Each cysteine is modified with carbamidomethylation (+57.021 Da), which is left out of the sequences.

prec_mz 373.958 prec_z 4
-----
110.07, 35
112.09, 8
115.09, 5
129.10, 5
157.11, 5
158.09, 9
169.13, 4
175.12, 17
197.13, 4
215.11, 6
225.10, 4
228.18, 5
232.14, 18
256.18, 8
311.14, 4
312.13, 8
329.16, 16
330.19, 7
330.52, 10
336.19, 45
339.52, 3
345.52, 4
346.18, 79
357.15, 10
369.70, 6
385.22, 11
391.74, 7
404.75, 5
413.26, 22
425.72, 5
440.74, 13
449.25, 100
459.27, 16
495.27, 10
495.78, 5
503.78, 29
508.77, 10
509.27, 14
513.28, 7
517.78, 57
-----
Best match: RVEQIRDHINGR
Match confidence: very strong
PTMs: none
Formula: C61H105N25O19
Share of listed intensity explained: 74%
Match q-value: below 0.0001
Protein match: Laminin subunit beta-3 (LAMB3, Q13751)
Taxon: Homo sapiens
Measured neutral mass: 1491.803 Da
What each peak is:
  110.07 immonium H
  112.09 immonium R-NH3
  157.11 y1-H2O+
  158.09 y1-NH3+
  175.12 y1+
  215.11 y2-NH3+
  228.18 a2+
  232.14 y2+
  256.18 b2+
  329.16 y3-NH3+
  345.52 b8+++
  346.18 y3+
  369.70 precursor-NH3++++
  385.22 b3+
  391.74 b6++
  425.72 y7-NH3++
  440.74 b7-NH3++
  449.25 b7++
  459.27 y4+
  495.27 b4-H2O+
  508.77 b8-H2O++
  509.27 b8-NH3++
  513.28 b4+
  517.78 b8++

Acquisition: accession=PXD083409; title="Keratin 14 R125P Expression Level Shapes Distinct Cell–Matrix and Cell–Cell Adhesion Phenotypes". The sample was taken from Homo sapiens. Recorded for this sample: material: integrin adhesion complexes from keratinocytes; time: 72 h culture; extract: DTBP-crosslinked integrin adhesion complex isolation, in-gel trypsin digestion. Digestion was done with trypsin. Data acquired on Q Exactive HF.